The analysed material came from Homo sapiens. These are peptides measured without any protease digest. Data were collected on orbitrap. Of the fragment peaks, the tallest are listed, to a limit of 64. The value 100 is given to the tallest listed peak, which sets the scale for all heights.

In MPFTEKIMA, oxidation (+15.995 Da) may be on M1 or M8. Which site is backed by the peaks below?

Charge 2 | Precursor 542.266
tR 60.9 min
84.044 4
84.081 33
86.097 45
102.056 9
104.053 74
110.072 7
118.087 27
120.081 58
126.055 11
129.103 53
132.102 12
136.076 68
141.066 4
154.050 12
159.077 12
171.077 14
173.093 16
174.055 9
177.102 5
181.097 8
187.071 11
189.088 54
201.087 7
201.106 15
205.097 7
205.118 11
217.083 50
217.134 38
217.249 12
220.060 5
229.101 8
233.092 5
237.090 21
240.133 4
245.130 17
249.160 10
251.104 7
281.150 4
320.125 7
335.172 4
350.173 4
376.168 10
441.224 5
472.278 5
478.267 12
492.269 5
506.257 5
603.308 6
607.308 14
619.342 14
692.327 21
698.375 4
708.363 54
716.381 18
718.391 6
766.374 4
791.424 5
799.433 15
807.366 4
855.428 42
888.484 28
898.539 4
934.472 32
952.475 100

The modification is on M8: MPFTEKIM(+15.99)A. Supporting ion data: y6 at 708.363, y7 at 855.428 and y8 at 952.475. Fit: M8, not M1.

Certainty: confident, 99%
Interpreted peaks: imm. E-H2O (84.044) | imm. K-NH3 (84.081) | imm. L/I (86.097) | imm. E (102.056) | imm. M (104.053) | imm. F (120.081) | y2-CH4SO (173.093) | a2 (201.106) | int. PF-CO (217.134) | b2 (229.101) | y2 (237.090) | int. PF (245.130) | y3 (350.173) | b3 (376.168) | int. TEKI (472.278) | y4 (478.267) | int. FTEK (506.257) | int. PFTEK (603.308) | y5 (607.308) | y6 (708.363) | y7-CH4SO (791.424) | y7 (855.428) | y8-CH4SO (888.484) | y8-H2O (934.472) | y8 (952.475)